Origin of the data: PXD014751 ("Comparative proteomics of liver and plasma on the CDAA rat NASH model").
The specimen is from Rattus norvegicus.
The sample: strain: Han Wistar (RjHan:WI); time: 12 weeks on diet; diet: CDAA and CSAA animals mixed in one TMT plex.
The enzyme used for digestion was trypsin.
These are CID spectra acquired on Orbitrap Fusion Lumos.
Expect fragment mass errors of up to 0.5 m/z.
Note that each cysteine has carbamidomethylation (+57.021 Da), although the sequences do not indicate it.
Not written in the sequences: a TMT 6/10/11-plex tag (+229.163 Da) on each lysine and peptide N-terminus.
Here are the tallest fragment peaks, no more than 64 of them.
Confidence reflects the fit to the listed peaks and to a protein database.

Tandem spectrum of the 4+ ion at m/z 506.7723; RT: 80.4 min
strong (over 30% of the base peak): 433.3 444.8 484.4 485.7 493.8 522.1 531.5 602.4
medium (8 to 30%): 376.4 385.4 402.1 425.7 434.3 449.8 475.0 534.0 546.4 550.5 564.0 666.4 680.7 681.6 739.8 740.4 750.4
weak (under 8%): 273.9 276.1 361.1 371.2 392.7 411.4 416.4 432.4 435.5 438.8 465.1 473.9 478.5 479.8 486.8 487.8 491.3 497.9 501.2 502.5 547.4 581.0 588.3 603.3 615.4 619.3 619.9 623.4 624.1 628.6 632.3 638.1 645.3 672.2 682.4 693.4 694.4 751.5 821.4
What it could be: {"SGGGSGHEPAHAGFIGK": 0.99}
Elemental formula: C83[13C]8H140N24[15N]2O26
Theoretical neutral mass: 2023.0641 Da
Bond coverage: 11 of 16
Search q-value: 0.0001
Protein match: Triokinase/FMN cyclase (Tkfc, Q4KLZ6)
Location: 53-69
Protein's organism: Rattus norvegicus
Specificity: one end was not made by the enzyme
Interpreted peaks: b_14(3+) 493.8, y_12(3+) 484.4, y_2 433.3, b_13(3+) 444.8, b_15(3+) 531.5, b_11(2+) 602.4, y_3 546.4, b_11(3+) 402.1, y_9(2+) 564.0, b_8(2+) 449.8, b_12(3+) 425.7, y_2 M+1 434.3, b_10(2+) 534.0, b_16(3+) 550.5, b_14(2+) 739.8, y_5 750.4, b_7(2+) 385.4, y_1 or y_9(3+) 376.4, b_13(2+) 666.4, y_4 693.4, b_6 632.3, y_3 M+1 547.4, y_5 M+1 751.5, y_6 821.4